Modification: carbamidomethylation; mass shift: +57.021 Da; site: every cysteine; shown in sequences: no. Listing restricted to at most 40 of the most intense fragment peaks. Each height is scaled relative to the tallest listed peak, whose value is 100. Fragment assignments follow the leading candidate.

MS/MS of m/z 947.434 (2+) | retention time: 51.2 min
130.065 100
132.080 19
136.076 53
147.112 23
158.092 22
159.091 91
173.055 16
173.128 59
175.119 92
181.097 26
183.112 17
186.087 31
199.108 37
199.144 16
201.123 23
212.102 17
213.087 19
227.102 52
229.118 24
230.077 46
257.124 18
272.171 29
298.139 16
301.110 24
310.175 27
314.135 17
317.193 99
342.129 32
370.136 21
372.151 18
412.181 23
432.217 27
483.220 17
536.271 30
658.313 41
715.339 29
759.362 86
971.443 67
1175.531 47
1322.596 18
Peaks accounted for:
| m/z | ion |
|---|---|
| 175.119 | y1 |
| 317.193 | y3 |
| 432.217 | y4 |
| 658.313 | y6 |
| 759.362 | y7 |
| 971.443 | y9 |
| 1175.531 | y11 |
| 1322.596 | y12 |
| 201.123 | b2 |
| 158.092 | y1-NH3 |
| 183.112 | b2-H2O |
| 298.139 | b3-H2O |
| 412.181 | b5-H2O |
| 483.220 | b6-H2O |
| 173.128 | a2 |
| 173.055 | int(DG) |
| 181.097 | int(TP-H2O) |
| 186.087 | int(GGA) |
| 199.108 | int(TP) |
| 213.087 | int(PD) |
| 227.102 | int(PE) |
| 229.118 | int(ID) |
| 230.077 | int(DGG) |
| 257.124 | int(GGAA) |
| 314.135 | int(PDT) |
| 342.129 | int(PED) |
ID: SIDGGAAFGFPDTPEDAAR, 99%
PTMs: none
Monoisotopic mass: 1892.8541 Da
Explained intensity: 66%
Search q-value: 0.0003
Neutral mass: 1892.853 Da
Stretches of unproven order: S1-I2, D3-A7, G9-F10, P11-D12, P14-E15

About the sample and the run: The digest was prepared with trypsin. Fragmentation by HCD.